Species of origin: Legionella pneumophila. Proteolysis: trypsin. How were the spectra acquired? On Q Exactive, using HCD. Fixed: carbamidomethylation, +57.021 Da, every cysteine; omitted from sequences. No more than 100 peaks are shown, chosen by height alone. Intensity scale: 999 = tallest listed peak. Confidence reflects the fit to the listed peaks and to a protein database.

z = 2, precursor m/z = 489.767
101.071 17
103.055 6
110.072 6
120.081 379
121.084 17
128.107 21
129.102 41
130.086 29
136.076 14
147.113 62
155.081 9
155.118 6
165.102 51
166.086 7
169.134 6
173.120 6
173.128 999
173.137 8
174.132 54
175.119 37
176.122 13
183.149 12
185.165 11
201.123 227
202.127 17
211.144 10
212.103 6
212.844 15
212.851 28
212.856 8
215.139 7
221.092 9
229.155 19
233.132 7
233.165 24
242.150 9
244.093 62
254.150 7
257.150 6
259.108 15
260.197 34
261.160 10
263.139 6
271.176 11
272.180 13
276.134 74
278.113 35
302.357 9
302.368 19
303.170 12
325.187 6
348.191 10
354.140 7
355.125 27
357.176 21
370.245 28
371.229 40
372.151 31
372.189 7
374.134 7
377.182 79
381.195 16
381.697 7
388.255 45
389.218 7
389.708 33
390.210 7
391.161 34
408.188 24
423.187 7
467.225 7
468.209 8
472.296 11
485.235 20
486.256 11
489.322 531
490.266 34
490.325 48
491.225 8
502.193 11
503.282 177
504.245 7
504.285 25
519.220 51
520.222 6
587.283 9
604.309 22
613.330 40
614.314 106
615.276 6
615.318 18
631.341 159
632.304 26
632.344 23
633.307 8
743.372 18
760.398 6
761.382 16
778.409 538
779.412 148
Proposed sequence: SLFQDQLK
P(correct): 99%
Alternatives: none
Molecular formula: C44H71N11O14 | Calculated monoisotopic mass: 977.5182 Da | Cleavages seen: 6 of 7 | Observed mass: 977.519 Da
Ions assigned: y_1 at 147.113, y_2 at 260.197, y_3 at 388.255, y_4 at 503.282, y_5 at 631.341, y_6 at 778.409, y_6++ at 389.708, b_2 at 201.123, b_3 at 348.191, y_1-H2O at 129.102, y_1-NH3 at 130.086, y_3-H2O at 370.245, y_3-NH3 at 371.229, y_4-NH3 at 486.256, y_5-H2O at 613.330, y_5-NH3 at 614.314, y_6-H2O at 760.398, y_6-NH3 at 761.382, y_6-NH3++ at 381.195, a_2 at 173.128, internal LF-CO at 233.165, internal QL at 242.150, internal QD at 244.093, internal LF at 261.160, internal FQ at 276.134, internal DQL at 357.176, internal QDQ at 372.151, internal LFQ at 389.218, internal FQD at 391.161, internal QDQL at 485.235, internal LFQD at 504.245, internal FQDQ at 519.220, Imm-Q at 101.071, Imm-F at 120.081, Imm-F M+1 at 121.084, a_2 M+1 at 174.132, b_2 M+1 at 202.127, y_6-NH3++ M+1 at 381.697, y_6++ M+1 at 390.210, y_4 M+1 at 504.285, internal FQDQ M+1 at 520.222, y_5-NH3 M+1 at 615.318, y_5 M+1 at 632.344, y_6 M+1 at 779.412